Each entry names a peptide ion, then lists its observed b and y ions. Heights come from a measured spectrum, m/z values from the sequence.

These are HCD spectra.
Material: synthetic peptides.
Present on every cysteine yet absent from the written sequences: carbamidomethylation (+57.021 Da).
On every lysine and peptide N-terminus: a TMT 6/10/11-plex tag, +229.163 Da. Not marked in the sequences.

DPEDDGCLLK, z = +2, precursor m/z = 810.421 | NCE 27
345.197 999 b1
376.276 330 y1
442.250 10 b2
489.360 110 y2
571.292 70 b3
602.444 50 y3
638.326 150 y9(2+)
686.319 320 b4
801.346 370 b5
819.496 410 y5
858.368 10 b6
934.523 200 y6
1018.398 30 b7
1049.550 40 y7
1131.483 40 b8
1244.567 60 b9
1275.645 310 y9

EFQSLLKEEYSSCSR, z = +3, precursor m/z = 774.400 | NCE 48
175.119 440 y1
262.151 150 y2
359.213 999 b1
380.158 20 y6(2+)
422.182 80 y3
506.281 340 b2
509.214 100 y4
596.246 80 y5
634.340 390 b3
652.903 40 b7(2+)
717.424 30 b8(2+)
721.372 400 b4
759.309 160 y6
781.945 20 b9(2+)
834.456 150 b5
888.352 90 y7
947.540 60 b6
1017.394 70 y8

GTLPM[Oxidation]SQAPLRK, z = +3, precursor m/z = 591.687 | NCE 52
266.692 10 y2(2+)
287.192 340 b1
371.760 90 y4(2+)
376.276 490 y1
388.239 999 b2
407.279 40 y5(2+)
471.308 120 y6(2+)
501.323 989 b3
514.824 30 y7(2+)
532.377 20 y2
598.376 30 b4
742.514 50 y4
813.551 30 y5
941.609 10 y6
1028.641 20 y7
1397.777 20 b11